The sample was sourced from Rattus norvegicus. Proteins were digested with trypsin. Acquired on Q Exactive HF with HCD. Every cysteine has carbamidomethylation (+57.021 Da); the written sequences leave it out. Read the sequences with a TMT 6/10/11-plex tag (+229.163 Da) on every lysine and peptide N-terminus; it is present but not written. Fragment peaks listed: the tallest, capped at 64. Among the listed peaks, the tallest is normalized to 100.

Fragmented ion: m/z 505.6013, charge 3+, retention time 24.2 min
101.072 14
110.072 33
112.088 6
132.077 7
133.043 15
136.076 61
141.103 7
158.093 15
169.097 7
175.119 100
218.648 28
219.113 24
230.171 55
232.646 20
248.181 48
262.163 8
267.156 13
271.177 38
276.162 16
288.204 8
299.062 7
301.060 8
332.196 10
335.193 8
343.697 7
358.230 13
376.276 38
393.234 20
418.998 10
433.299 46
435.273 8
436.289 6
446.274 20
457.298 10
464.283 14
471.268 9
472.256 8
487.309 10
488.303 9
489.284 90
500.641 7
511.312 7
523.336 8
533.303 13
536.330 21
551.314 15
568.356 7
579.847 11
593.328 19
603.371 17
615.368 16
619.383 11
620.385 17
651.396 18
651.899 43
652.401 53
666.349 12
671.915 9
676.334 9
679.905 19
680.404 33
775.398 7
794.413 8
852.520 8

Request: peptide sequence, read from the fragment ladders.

Given a precursor m/z of 505.6013 and a charge of 3+, the neutral mass equals 1513.782 Da.

y series, C-terminal residue first, counted from water plus a proton (19.018):
y1 376.276: +357.258 = K(+229.16)
y2 433.299: +57.023 = G
y3 593.328: +160.029 = C(+57.02)
From: last y ion; to: whole peptide (MH+); difference: 921.46 = a gap, left open

Stepping through the b ions from the N-terminus, beginning from a proton (1.007):
b1 393.234: +392.227 = Y with the terminal +229.16
b3 666.349: +273.115 = tentatively C(+57.02) + L/I, or S + W, order unknown
b4 794.413: +128.064 = Q

Across the two ladders, b 794.413 to the complement of y 593.328: 128.06 = Q

Partial sequence: Y[273.115 Da]QQCGK.

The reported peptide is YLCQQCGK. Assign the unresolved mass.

273.115 Da is LC[+57.0215], whose residues add up to 273.115.
Its calculated mass is 1513.779 Da, and the precursor gives 1513.782.

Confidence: almost certain, 98%
Peak annotations: 136.076 [Imm-Y]; 230.171 [intact tag]; 433.299 [y2]; 376.276 [y1]; 393.234 [b1]; 593.328 [y3]; 133.043 [Imm-C(cam)]; 101.072 [Imm-Q]; 666.349 [b3]; 488.303 [b2-H2O]; 794.413 [b4]